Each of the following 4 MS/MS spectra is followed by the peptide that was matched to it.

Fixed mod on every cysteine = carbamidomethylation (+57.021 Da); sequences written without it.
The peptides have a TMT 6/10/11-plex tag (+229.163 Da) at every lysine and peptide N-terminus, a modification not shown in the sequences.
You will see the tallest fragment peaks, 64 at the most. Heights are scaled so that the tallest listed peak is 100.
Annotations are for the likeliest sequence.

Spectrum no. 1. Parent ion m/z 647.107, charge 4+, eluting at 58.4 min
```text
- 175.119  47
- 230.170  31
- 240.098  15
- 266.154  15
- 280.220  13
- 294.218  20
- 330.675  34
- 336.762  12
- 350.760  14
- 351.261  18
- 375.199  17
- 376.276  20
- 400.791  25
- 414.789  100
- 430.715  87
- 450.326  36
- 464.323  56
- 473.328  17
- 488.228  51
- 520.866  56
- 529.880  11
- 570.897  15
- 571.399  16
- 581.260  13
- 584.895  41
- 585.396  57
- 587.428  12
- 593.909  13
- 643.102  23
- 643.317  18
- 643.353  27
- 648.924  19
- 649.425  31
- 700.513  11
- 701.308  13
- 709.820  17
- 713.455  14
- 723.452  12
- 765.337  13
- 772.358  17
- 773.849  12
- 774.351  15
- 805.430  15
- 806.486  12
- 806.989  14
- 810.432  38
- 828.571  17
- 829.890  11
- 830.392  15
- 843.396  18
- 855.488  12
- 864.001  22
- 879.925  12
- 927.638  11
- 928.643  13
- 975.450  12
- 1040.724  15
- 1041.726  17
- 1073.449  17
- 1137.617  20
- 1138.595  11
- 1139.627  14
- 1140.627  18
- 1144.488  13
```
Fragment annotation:
mz,ion
175.12,y1
375.20,y3
266.15,y4^2+
330.68,y5^2+
430.72,y7^2+
975.45,y8
488.23,y8^2+
581.26,y10^2+
829.89,y14^2+
587.43,b1
294.22,b1^2+
700.51,b2
350.76,b2^2+
828.57,b3
414.79,b3^2+
927.64,b4
464.32,b4^2+
1040.72,b5
520.87,b5^2+
584.90,b6^2+
648.92,b7^2+
643.32,y5-NH3
772.36,y6-NH3
843.40,y7-NH3
1073.45,y9-NH3
1144.49,y10-NH3
230.17,tag ion
585.40,b6^2+ isotope
830.39,y14^2+ isotope
928.64,b4 isotope
1041.73,b5 isotope
Peptide call: KIQVLQQQADDAEERAER, fairly confident

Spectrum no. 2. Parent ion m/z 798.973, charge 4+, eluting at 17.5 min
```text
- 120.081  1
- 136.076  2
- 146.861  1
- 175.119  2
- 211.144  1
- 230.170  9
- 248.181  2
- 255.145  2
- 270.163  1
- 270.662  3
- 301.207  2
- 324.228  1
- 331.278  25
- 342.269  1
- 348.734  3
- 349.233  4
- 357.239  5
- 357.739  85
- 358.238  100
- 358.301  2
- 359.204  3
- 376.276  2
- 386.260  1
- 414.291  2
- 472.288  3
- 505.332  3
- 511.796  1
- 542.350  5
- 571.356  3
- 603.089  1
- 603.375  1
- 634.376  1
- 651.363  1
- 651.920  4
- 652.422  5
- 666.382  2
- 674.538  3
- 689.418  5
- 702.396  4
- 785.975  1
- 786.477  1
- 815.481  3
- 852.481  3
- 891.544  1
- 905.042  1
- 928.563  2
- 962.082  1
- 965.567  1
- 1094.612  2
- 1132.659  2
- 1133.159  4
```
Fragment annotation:
mz,ion
175.12,y1
359.20,y3
472.29,y4
571.36,y5
702.40,y6
815.48,y7
928.56,y8
301.21,b1
414.29,b2
542.35,b3
689.42,b4
852.48,b5
965.57,b6
1094.61,b7
905.04,b11^2+
1132.66,b15^2+
255.15,y2-NH3
120.08,imm(F)
136.08,imm(Y)
230.17,tag ion
1133.16,b15^2+ isotope
Peptide call: AIQFYLEFKPLLLNDLLMVLSPR with an M+1 precursor, fairly confident

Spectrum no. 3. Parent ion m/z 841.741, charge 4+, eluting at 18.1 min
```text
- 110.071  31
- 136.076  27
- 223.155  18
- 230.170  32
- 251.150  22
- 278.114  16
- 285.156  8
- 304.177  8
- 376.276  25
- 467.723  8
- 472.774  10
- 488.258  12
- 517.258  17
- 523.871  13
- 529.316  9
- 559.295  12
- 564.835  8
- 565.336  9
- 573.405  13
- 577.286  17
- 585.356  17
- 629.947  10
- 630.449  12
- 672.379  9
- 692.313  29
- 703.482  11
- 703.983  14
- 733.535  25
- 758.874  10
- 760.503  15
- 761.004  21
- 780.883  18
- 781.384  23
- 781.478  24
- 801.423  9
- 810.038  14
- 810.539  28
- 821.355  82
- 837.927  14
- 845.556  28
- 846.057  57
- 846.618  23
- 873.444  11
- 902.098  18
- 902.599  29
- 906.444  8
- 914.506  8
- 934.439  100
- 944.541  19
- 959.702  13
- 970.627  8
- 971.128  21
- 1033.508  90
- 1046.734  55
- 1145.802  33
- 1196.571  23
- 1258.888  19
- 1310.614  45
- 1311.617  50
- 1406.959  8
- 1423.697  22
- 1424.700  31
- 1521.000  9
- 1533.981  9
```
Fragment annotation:
mz,ion
376.28,y1
733.54,y2
846.62,y3
959.70,y4
1046.73,y5
523.87,y5^2+
1145.80,y6
573.41,y6^2+
1258.89,y7
629.95,y7^2+
703.48,y8^2+
760.50,y9^2+
810.04,y10^2+
845.56,y11^2+
902.10,y12^2+
970.63,y13^2+
577.29,b3
692.31,b4
821.36,b5
934.44,b6
1033.51,b7
1196.57,b8
1310.61,b9
1423.70,b10
780.88,b11^2+
906.44,a6
223.16,internal-IH-CO
251.15,internal-IH
278.11,internal-YN
285.16,internal-AVN
110.07,imm(H)
136.08,imm(Y)
230.17,tag ion
630.45,y7^2+ isotope
703.98,y8^2+ isotope
761.00,y9^2+ isotope
781.38,b11^2+ isotope
810.54,y10^2+ isotope
846.06,y11^2+ isotope
902.60,y12^2+ isotope
971.13,y13^2+ isotope
1311.62,b9 isotope
1424.70,b10 isotope
Peptide call: MTDDELVYNIHLAVNFLVSLLKK with an M+1 precursor, confident

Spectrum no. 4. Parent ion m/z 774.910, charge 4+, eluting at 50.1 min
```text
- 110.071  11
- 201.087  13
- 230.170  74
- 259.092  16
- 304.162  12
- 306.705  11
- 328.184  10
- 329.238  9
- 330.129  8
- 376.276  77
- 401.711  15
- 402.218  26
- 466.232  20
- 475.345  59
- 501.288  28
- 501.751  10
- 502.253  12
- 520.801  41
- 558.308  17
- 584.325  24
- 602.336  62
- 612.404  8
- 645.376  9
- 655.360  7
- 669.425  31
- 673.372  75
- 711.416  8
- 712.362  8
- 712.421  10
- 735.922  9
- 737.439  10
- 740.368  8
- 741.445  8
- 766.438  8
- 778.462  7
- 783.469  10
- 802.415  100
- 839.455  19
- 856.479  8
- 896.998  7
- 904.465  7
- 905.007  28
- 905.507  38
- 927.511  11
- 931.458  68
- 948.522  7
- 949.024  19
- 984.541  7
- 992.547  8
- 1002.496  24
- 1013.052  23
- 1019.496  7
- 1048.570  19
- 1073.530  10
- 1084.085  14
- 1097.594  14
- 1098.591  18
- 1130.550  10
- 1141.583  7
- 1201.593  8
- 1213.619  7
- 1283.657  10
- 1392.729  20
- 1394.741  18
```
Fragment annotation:
mz,ion
376.28,y1
475.35,y2
612.40,y3
306.71,y3^2+
669.43,y4
783.47,y5
1097.59,y8
1283.66,y10
856.48,y12^2+
905.01,y13^2+
948.52,y14^2+
402.22,b2
501.29,b3
602.34,b4
673.37,b5
802.42,b6
931.46,b7
1002.50,b8
1073.53,b9
1130.55,b10
1201.59,b11
766.44,y5-NH3
584.33,b4-H2O
655.36,b5-H2O
645.38,a5
201.09,internal-AE
259.09,internal-EE
330.13,internal-AEE
712.42,internal-PAKAN[Deamidated]
110.07,imm(H)
230.17,tag ion
905.51,y13^2+ isotope
1098.59,y8 isotope
Peptide call: GDVTAEEAAGASPAKAN[Deamidated]GQENGHVK, fairly confident

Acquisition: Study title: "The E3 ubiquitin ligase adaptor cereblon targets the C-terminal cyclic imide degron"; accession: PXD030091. The study's record names Homo sapiens and Bos taurus. The study maps C-terminal cyclic imide post-translational modifications in proteins and tests whether the E3 ligase adaptor cereblon recognises them as degrons. Proteomes of tissues (red blood cells, bovine lens) and human cell lines were profiled by TMT-labelled quantitative proteomics to see how cereblon regulates these modifications globally. Sample conditions: strain: HEK293T; material: cells. The protease used was trypsin. The peptide ions were fragmented by HCD; the mass spectrometer was Orbitrap Fusion Lumos.